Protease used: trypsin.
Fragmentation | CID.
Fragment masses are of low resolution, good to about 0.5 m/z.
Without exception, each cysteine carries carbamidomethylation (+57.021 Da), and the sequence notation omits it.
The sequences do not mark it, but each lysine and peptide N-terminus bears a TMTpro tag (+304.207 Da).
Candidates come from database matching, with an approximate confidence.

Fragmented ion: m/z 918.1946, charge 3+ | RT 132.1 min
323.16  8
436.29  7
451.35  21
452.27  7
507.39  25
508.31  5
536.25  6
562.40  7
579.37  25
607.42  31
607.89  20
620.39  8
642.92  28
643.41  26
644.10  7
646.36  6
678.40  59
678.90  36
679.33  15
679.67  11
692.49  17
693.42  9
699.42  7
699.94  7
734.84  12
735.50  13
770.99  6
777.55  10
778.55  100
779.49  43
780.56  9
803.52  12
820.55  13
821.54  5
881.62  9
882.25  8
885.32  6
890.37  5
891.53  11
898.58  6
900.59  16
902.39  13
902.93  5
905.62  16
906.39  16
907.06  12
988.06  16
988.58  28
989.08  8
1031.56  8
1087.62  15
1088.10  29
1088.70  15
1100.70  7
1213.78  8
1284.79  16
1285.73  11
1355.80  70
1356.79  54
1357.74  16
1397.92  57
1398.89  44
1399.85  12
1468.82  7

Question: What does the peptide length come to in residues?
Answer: The peptide has 18 residues.

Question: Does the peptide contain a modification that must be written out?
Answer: Yes, specifically oxidation on M12.

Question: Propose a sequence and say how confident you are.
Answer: FINVPPQIALPM[Oxidation]YQQLQK
Estimated confidence: 99%
Close rivals: none found

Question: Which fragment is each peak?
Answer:
mz,ion
451.35,y1
579.37,y2
692.49,y3
820.55,y4
1355.80,y8
678.40,y8^2+
1468.82,y9
734.84,y9^2+
988.06,y14^2+
778.55,b4
1100.70,b7
1213.78,b8
607.42,b8^2+
1284.79,b9
642.92,b9^2+
1397.92,b10
699.42,b10^2+
902.93,b13^2+
1031.56,b15^2+
1088.10,b16^2+
562.40,y2-NH3
803.52,y4-NH3
693.42,y3 iso1
779.49,b4 iso1
1285.73,b9 iso1
1356.79,y8 iso1
1398.89,b10 iso1

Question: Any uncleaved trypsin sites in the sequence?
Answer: Missed cleavages: none.

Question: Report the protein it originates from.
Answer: BRCA2 and CDKN1A-interacting protein (BCCIP, Q9P287), residues 184 to 201.

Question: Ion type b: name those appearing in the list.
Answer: b4, b7, b8, b9, b10, b13, b15 and b16.

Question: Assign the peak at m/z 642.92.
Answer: m/z 642.92, ion b9^2+, the first 9 residues (FINVPPQIA), charge 2+.